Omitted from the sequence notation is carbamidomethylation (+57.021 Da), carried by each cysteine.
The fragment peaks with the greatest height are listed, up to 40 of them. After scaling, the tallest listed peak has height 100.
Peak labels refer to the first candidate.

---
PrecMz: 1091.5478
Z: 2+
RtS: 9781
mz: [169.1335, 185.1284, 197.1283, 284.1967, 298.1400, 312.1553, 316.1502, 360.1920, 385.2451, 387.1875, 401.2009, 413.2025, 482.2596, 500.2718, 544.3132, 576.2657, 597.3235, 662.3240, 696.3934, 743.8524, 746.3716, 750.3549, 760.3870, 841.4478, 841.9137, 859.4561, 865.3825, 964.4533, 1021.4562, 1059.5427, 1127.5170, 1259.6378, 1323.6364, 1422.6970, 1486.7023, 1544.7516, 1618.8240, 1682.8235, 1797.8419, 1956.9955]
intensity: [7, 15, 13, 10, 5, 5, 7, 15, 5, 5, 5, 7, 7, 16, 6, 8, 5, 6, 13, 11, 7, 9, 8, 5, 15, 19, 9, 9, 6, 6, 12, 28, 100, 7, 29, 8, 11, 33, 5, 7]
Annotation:
750.3549  y7
865.3825  y8
964.4533  y9
1127.5170  y10
1323.6364  y12
662.3240  y12++
1486.7023  y13
743.8524  y13++
1682.8235  y15
841.9137  y15++
1797.8419  y16
185.1284  b2
284.1967  b3
385.2451  b4
500.2718  b5
597.3235  b6
696.3934  b7
859.4561  b8
1259.6378  y12-CH4SO
1422.6970  y13-CH4SO
1618.8240  y15-CH4SO
482.2596  b5-H2O
841.4478  b8-H2O
1059.5427  precursor-CH4SO++
169.1335  int. PV-CO
197.1283  int. PV
298.1400  int. VTD-H2O
312.1553  int. DPV
316.1502  int. VTD
360.1920  int. PVY
387.1875  int. AVTD
413.2025  int. VTDP
Peptide candidates:
* IAVTDPVYPVYVDSNVM(ox)AGR (99%)
Molecular formula: C97H152N24O31S | Monoisotopic mass: 2181.0776 Da | Explained intensity: 89% | Bond coverage: 11 of 19 | Observed mass: 2181.081 Da | Stretches of unproven order: I1-A2, P9-V10, S14-R20

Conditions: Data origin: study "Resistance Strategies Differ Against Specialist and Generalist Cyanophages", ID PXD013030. The sample: organism: Synechococcus; treatment: cyanophage infection. The protein sample was treated with trypsin for digestion. Fragmentation: HCD; instrument: Q Exactive.